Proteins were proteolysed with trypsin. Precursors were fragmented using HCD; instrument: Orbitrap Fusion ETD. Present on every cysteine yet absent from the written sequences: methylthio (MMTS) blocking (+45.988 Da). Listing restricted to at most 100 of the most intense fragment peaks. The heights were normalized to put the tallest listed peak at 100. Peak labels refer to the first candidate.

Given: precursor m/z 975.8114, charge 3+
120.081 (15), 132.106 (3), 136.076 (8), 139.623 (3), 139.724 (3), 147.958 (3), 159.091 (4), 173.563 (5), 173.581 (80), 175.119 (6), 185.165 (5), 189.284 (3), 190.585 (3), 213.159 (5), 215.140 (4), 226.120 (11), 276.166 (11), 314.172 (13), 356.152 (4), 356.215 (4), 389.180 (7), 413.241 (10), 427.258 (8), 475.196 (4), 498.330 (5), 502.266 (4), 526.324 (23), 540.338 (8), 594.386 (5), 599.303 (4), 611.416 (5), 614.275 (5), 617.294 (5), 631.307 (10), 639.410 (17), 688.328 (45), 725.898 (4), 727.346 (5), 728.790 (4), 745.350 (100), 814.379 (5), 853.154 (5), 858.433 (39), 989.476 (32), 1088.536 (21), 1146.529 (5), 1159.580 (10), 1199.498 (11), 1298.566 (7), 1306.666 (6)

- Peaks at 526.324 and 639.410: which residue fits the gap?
  Difference 113.086, in line with leucine or isoleucine (L/I) (residue mass 113.084).

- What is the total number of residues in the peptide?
  Number of residues: 26.

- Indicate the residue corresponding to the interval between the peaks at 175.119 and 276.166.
  Gap of 101.047 observed, consistent with residue mass 101.048 for threonine (T).

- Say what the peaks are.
  175.119 (y1), 276.166 (y2), 631.307 (y5), 688.328 (y6), 745.350 (y7), 858.433 (y8), 989.476 (y9), 1088.536 (y10), 1159.580 (y11), 213.159 (b2), 413.241 (b4), 526.324 (b5), 639.410 (b6), 614.275 (y5-NH3), 727.346 (y7-H2O), 185.165 (a2), 498.330 (a5), 611.416 (a6), 226.120 (PQ internal), 314.172 (LAE internal), 389.180 (PQY internal), 427.258 (LAEL internal), 502.266 (LPQY internal), 617.294 (PQYLD internal), 120.081 (imm(F)), 136.076 (imm(Y))

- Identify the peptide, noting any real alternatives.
  VLAELLPQYLDQSCFAVMLGGPEETR [very high, 99%]

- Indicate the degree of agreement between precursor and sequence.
  Calc. m/z 975.8114, error +0.1 ppm.

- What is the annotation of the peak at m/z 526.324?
  The peak at m/z 526.324 comes from b5, that is, the first 5 residues (VLAEL), charge 1+.